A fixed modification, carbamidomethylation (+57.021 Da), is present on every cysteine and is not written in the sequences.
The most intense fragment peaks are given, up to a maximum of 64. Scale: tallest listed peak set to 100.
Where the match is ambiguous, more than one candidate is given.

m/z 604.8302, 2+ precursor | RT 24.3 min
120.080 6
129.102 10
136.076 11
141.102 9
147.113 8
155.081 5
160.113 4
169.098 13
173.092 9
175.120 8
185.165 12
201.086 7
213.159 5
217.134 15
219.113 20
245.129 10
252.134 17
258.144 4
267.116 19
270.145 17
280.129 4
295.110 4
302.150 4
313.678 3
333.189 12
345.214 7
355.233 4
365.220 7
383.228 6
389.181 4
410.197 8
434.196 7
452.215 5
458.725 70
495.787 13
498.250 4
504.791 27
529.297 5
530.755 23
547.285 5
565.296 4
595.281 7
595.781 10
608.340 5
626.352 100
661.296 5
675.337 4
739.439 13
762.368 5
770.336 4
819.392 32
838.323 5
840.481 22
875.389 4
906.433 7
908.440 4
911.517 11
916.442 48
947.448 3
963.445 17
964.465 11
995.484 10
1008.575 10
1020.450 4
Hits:
1) EAPATLPPSPTK, 99%
Theoretical neutral mass: 1207.6449 Da
Precursor mass error: +0.8 ppm
Intensity explained: 37%
Cleavages seen: 8 of 11
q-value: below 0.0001
Protein match: Nascent polypeptide-associated complex subunit alpha, muscle-specific form (Naca, P70670)
Protein's organism: Mus musculus
Order not fixed by the main ion series: E1-A2, P8-S9, P10-T11
Fragment assignments:
120.080 6 unassigned
129.102 10 y1-H2O
136.076 11 unassigned
141.102 9 unassigned
147.113 8 y1
155.081 5 unassigned
160.113 4 unassigned
169.098 13 unassigned
173.092 9 a2
175.120 8 unassigned
185.165 12 unassigned
201.086 7 b2
213.159 5 unassigned
217.134 15 unassigned
219.113 20 unassigned
245.129 10 unassigned
252.134 17 unassigned
258.144 4 unassigned
267.116 19 unassigned
270.145 17 a3
280.129 4 b3-H2O
295.110 4 unassigned
302.150 4 unassigned
313.678 3 y6²⁺
333.189 12 unassigned
345.214 7 y3
355.233 4 unassigned
365.220 7 unassigned
383.228 6 int(PATL)
389.181 4 unassigned
410.197 8 unassigned
434.196 7 unassigned
452.215 5 b5-H2O
458.725 70 unassigned
495.787 13 y10-H2O²⁺
498.250 4 unassigned
504.791 27 y10²⁺
529.297 5 y5
530.755 23 unassigned
547.285 5 unassigned
565.296 4 b6-H2O
595.281 7 unassigned
595.781 10 unassigned
608.340 5 y6-H2O
626.352 100 y6
661.296 5 unassigned
675.337 4 unassigned
739.439 13 y7
762.368 5 unassigned
770.336 4 unassigned
819.392 32 unassigned
838.323 5 unassigned
840.481 22 y8
875.389 4 unassigned
906.433 7 unassigned
908.440 4 unassigned
911.517 11 y9
916.442 48 unassigned
947.448 3 unassigned
963.445 17 unassigned
964.465 11 unassigned
995.484 10 unassigned
1008.575 10 y10
1020.450 4 unassigned

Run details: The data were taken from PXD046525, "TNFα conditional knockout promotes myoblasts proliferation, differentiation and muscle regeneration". The sample was sourced from Mus musculus. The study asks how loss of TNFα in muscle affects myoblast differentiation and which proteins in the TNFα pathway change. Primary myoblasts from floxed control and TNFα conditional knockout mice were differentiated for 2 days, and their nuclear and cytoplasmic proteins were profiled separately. The proteins had been digested by trypsin. Spectra were acquired by HCD fragmentation; the instrument was Orbitrap Exploris 480.